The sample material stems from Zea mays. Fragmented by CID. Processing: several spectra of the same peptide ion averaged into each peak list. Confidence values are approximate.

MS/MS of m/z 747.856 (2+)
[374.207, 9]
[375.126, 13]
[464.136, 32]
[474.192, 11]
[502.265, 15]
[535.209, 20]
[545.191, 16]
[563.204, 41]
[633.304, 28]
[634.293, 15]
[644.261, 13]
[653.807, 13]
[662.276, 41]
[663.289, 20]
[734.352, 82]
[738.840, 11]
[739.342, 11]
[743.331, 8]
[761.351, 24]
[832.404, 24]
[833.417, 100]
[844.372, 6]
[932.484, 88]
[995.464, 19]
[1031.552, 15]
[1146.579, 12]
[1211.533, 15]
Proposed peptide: STC(+57.02)DVVVTMQAQR
Posterior probability: 0.99
Mods: carbamidomethylation on C3
Matched intensity: 86%
Bonds covered: 9 of 12
Interpreted peaks:
ion	m/z
y3	374.207
int C(+57.02)DV	375.126
b4	464.136
int C(+57.02)DVV	474.192
y4	502.265
a5	535.209
b5-H2O	545.191
b5	563.204
y5	633.304
b6-H2O	644.261
y11++	653.807
b6	662.276
b6 13C	663.289
y6	734.352
precursor-H2O++	738.840
precursor-H2O++ 13C	739.342
b7-H2O	743.331
y7	833.417
b8-H2O	844.372
y8	932.484
y9	1031.552
y10	1146.579